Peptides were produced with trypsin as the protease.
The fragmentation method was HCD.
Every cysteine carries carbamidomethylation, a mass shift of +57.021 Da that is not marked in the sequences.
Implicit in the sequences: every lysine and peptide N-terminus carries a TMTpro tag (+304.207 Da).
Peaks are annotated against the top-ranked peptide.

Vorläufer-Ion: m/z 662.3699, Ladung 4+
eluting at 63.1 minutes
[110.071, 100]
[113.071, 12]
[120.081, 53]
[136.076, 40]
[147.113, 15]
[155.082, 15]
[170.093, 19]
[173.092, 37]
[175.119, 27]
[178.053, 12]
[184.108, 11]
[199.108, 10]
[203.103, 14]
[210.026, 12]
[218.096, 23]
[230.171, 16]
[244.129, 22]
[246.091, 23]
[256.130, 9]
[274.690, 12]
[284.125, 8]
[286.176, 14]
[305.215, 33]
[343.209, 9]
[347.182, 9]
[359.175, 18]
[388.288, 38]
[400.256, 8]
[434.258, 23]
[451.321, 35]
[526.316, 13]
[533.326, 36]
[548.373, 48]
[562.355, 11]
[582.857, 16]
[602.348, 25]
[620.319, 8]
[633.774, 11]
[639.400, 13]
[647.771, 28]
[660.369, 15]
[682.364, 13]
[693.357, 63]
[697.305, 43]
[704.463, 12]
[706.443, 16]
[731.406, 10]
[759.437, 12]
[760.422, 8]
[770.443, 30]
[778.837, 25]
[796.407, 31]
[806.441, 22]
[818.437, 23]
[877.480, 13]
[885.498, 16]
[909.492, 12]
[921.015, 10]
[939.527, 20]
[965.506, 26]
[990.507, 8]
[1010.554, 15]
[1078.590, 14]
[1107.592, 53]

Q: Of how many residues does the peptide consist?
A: 18 residues long.

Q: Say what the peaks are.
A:
175.119,y1
682.364,y6
796.407,y7
909.492,y8
1107.592,y10
885.498,y13^2
921.015,y14^2
434.258,b1
533.326,b2
693.357,b3
806.441,b4
877.480,b5
770.443,b8^2
286.176,int. LAT
110.071,imm. H
305.215,whole tag

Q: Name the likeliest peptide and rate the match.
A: EVCLATEKPTINGEAIHR
Confidence in the match: very strong, 99%